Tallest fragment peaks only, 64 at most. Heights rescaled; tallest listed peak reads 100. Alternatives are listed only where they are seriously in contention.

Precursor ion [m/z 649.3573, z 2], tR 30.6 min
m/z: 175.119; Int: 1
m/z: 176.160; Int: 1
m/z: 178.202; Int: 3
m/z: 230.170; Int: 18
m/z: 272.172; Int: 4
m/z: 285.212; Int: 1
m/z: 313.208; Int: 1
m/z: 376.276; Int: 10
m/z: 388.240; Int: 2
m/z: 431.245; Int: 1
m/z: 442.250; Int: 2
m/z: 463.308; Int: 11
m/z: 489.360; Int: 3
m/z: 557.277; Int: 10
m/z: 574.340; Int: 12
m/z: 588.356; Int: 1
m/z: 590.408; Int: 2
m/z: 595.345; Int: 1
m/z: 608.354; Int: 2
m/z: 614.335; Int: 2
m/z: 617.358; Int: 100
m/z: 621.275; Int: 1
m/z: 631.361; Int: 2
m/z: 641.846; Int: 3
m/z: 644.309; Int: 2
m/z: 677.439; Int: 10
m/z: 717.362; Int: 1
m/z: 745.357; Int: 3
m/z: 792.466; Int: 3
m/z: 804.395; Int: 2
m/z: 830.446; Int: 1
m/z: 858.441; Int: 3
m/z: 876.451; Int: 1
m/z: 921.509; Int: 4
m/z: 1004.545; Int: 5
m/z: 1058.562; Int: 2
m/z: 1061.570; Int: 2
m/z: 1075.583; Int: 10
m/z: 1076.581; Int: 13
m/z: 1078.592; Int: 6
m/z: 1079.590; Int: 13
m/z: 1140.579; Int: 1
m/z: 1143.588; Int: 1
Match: [+229.1629]-M[+15.9949]EDSTLK[+229.1629]
Chance of being right: 90%
Mods: a TMT 6/10/11-plex tag on the N-terminus, oxidation on M1 and a TMT 6/10/11-plex tag on K7; Mass error: -0.0 ppm; Intensity explained: 61%; Bond coverage: 6 of 6; Protein's organism: Mus musculus
Fragment ions:
m/z: 175.119; Int: 1 ?
m/z: 176.160; Int: 1 ?
m/z: 178.202; Int: 3 ?
m/z: 230.170; Int: 18 tag ion
m/z: 272.172; Int: 4 ?
m/z: 285.212; Int: 1 ?
m/z: 313.208; Int: 1 ?
m/z: 376.276; Int: 10 y1
m/z: 388.240; Int: 2 ?
m/z: 431.245; Int: 1 ?
m/z: 442.250; Int: 2 b2-CH4SO
m/z: 463.308; Int: 11 ?
m/z: 489.360; Int: 3 y2
m/z: 557.277; Int: 10 b3-CH4SO
m/z: 574.340; Int: 12 ?
m/z: 588.356; Int: 1 ?
m/z: 590.408; Int: 2 y3
m/z: 595.345; Int: 1 ?
m/z: 608.354; Int: 2 ?
m/z: 614.335; Int: 2 ?
m/z: 617.358; Int: 100 parent-CH4SO²⁺
m/z: 621.275; Int: 1 b3
m/z: 631.361; Int: 2 ?
m/z: 641.846; Int: 3 ?
m/z: 644.309; Int: 2 b4-CH4SO
m/z: 677.439; Int: 10 y4
m/z: 717.362; Int: 1 ?
m/z: 745.357; Int: 3 b5-CH4SO
m/z: 792.466; Int: 3 y5
m/z: 804.395; Int: 2 ?
m/z: 830.446; Int: 1 ?
m/z: 858.441; Int: 3 b6-CH4SO
m/z: 876.451; Int: 1 ?
m/z: 921.509; Int: 4 y6
m/z: 1004.545; Int: 5 ?
m/z: 1058.562; Int: 2 ?
m/z: 1061.570; Int: 2 ?
m/z: 1075.583; Int: 10 ?
m/z: 1076.581; Int: 13 ?
m/z: 1078.592; Int: 6 ?
m/z: 1079.590; Int: 13 ?
m/z: 1140.579; Int: 1 ?
m/z: 1143.588; Int: 1 ?

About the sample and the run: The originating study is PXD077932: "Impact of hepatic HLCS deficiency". Biological source: Mus musculus. Recorded for this sample: run type: fraction series; material: liver; genotype: Hlcs floxed; time: 24 h fasted; tmt mix: eGFP-injected control and iCre-injected Hlcs liver knockout; fraction: 19. Proteolysis was carried out with trypsin. Mass spectrometer Orbitrap Fusion Lumos, fragmentation HCD.